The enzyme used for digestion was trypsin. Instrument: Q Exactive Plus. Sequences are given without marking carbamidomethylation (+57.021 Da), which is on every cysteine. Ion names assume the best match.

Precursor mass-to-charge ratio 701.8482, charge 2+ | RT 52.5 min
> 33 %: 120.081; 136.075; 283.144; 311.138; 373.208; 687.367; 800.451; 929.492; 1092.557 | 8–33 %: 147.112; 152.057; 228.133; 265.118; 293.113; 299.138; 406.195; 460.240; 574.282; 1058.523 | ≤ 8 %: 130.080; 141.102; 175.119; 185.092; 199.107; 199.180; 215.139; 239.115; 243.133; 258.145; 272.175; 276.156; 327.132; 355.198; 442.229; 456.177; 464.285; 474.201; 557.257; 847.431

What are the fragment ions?
147.112,y1 +K
276.156,y2 +E
373.208,y3 +P
460.240,y4 +S
574.282,y5 +N
687.367,y6 +L
800.451,y7 +I
929.492,y8 +E
1092.557,y9 +Y
311.138,b2 +FY
474.201,b3 +Y
258.145,y2-H2O
355.198,y3-H2O
442.229,y4-H2O
557.257,y5-NH3
283.144,a2
185.092,int SP
215.139,int EI-CO
228.133,int LN
243.133,int EI
265.118,int YE-CO
293.113,int YE
299.138,int YY-CO
327.132,int YY
406.195,int YEI
456.177,int YYE
120.081,imm. F
136.075,imm. Y

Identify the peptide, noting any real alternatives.
FYYEILNSPEK
Reliability: secure, 99%

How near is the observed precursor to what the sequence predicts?
The calculated m/z comes out at 701.8481, for an error of +0.2 ppm.

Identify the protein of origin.
14-3-3 protein beta/alpha (YWHAB, P31946), residues 179 to 189; it is shared, with other genes numbering 1.

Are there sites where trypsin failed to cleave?
No missed cleavages.

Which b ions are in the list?
b2 and b3.